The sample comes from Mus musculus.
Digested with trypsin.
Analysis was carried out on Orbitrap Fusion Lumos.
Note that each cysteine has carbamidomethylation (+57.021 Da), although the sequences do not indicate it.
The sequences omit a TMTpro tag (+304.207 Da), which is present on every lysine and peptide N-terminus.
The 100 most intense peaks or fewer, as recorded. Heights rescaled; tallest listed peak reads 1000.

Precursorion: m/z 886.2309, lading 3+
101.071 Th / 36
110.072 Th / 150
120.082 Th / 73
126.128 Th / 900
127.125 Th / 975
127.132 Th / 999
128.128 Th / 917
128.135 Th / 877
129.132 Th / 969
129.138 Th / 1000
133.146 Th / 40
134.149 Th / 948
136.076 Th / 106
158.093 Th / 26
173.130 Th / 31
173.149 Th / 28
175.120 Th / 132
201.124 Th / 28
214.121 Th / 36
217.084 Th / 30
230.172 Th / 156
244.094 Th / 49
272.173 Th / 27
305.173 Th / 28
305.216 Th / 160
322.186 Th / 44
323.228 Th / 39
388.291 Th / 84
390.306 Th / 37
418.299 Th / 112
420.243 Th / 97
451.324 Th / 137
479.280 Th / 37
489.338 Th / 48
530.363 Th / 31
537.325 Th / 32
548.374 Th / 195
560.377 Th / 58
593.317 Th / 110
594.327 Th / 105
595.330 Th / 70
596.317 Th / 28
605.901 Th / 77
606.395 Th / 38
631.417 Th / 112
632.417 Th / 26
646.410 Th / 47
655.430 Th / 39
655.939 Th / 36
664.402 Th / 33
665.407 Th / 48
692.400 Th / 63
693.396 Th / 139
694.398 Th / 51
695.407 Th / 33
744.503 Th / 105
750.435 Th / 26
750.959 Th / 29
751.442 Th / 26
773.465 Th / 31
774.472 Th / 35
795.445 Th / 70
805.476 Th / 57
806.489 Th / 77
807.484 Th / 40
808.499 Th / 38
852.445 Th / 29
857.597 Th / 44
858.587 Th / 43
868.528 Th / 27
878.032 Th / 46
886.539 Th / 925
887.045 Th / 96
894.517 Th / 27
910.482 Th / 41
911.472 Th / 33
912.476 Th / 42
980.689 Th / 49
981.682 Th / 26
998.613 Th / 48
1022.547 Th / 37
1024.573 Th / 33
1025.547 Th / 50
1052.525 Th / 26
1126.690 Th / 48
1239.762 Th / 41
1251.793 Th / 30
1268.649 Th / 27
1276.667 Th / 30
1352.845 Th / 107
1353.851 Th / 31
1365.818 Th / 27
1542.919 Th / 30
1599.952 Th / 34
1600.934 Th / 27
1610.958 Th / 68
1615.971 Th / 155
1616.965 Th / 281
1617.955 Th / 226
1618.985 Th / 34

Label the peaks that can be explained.
imm Q at 101.071, imm H at 110.072, reporter ion at 126.128, reporter ion at 127.125, reporter ion at 127.132, reporter ion at 128.128, reporter ion at 128.135, reporter ion at 129.132, reporter ion at 129.138, reporter ion at 133.146, reporter ion at 134.149, internal-AAA at 214.121, whole tag at 305.216, a_1 at 390.306, b_1 at 418.299, y_1 at 451.324, b_2 at 489.338, y_2-H2O at 530.363, y_2 at 548.374, b_3 at 560.377, b_4 at 631.417, b_4 isotope at 632.417, b_5 at 744.503, b_13-H2O++ at 773.465, b_6 at 857.597, y_3 at 980.689

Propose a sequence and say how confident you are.
LAAAILGGVDQIHIKPK (prob. 99%)